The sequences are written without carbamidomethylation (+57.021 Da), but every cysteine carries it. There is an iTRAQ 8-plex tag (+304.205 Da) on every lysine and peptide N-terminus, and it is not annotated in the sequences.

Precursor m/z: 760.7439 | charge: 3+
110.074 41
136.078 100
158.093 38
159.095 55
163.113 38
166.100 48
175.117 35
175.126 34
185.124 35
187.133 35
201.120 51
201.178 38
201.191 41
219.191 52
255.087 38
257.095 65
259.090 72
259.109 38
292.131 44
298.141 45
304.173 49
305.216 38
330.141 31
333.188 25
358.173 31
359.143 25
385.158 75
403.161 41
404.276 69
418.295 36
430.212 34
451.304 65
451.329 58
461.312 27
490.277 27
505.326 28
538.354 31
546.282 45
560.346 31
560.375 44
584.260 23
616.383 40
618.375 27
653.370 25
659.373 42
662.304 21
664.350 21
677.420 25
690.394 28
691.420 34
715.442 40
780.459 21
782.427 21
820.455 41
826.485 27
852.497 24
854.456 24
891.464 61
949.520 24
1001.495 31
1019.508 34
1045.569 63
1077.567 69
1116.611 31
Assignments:
175.117  y1
659.373  y7
891.464  y9
404.276  b1
560.375  b3
691.420  b4
820.455  b5
1077.567  b7
158.093  y1-NH3
Match: VGVMEEQLAQMTIGASGVR
Confidence: 0.90
Chemical formula: C89[13C]7H166N27[15N]O31S2
Share of listed intensity explained: 17%
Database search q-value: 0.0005
Observed mass: 2279.210 Da
Order not fixed by the main ion series: G2-V3, E6-Q7, L8-Q10, M11-T12, I13-V18

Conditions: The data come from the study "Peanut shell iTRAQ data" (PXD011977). The sample originates from Arachis hypogaea. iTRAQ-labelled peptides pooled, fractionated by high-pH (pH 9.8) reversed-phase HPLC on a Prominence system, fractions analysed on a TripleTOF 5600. Peptides were produced with trypsin as the protease. For these measurements the instrument was TripleTOF 5600.